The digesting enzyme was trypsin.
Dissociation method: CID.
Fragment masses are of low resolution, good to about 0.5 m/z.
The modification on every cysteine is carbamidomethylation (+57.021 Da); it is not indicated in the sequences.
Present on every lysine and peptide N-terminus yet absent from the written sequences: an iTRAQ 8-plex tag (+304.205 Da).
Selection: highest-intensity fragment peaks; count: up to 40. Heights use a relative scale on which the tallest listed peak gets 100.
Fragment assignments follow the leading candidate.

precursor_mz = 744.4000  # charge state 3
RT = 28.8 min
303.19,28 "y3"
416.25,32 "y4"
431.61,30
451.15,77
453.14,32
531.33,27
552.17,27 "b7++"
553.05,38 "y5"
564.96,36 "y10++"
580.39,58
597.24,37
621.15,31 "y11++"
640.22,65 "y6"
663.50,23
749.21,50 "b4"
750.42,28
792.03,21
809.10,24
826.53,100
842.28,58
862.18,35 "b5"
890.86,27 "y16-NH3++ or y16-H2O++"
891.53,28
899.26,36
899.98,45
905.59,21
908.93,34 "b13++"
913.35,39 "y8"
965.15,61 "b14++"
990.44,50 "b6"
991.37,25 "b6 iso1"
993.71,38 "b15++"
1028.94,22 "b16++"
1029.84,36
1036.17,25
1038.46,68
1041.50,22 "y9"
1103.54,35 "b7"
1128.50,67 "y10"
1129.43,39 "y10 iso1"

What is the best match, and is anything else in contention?
EISDLQISQCLSHIGAR
Assignment confidence: 99%